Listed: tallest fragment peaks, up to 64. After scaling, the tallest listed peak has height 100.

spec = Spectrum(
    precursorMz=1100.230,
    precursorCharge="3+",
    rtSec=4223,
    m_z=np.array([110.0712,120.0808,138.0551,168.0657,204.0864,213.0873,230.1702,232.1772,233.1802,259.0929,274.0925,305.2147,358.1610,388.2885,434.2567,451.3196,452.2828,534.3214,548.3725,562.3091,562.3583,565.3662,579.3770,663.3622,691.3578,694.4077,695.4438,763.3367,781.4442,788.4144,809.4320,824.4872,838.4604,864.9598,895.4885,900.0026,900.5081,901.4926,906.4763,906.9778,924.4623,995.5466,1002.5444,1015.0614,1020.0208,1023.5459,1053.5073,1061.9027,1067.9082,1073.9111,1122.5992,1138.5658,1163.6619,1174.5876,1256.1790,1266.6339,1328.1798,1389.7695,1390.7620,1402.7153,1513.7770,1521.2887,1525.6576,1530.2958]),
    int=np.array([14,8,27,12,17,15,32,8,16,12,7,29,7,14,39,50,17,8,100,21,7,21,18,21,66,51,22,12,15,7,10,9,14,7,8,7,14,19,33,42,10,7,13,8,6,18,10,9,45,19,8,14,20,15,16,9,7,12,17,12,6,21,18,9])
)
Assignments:
451.3196 → y1
548.3725 → y2
695.4438 → y3
824.4872 → y4
1163.6619 → y7
1389.7695 → y9
434.2567 → b1
562.3091 → b2
691.3578 → b3
788.4144 → b4
901.4926 → b5
1174.5876 → b8
1402.7153 → b10
864.9598 → b13(2+)
900.0026 → y13-H3PO4(2+)
906.4763 → b14-H3PO4(2+)
534.3214 → a2
663.3622 → a3
259.0929 → int. EE
120.0808 → imm(F)
305.2147 → cleaved tag
906.9778 → b14-H3PO4(2+)+i
1390.7620 → y9+i
Putative peptide: [TMTpro]-EQEPIGTDLDAVRT[Phospho]PEPLEEFPK[TMTpro] - confident, 98%
Molecular formula: C131[13C]14H231N30[15N]4O50P | Backbone bonds with an ion: 14 of 22 | Protein match: Myb-related protein B (MYBL2, P10244) | Location: 253-275 | Precursor neutral mass: 3297.668 Da | Order not fixed by the main ion series: G6-D8, L9-D10, A11-R13, P15-E16, P17-E19

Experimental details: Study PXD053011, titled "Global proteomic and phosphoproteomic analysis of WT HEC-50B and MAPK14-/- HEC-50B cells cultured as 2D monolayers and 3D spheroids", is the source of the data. Sample: Homo sapiens. Sample conditions: strain: HEC-50B; material: cells; time: 12 days culture; extract: phosphopeptides (Fe-NTA enrichment); mixed conditions: wild type and MAPK14 knockout, 2D monolayer and 3D spheroid; fraction: 4. Proteins were subjected to digestion with trypsin. MS instrument: Orbitrap Exploris 480 | fragmentation: HCD.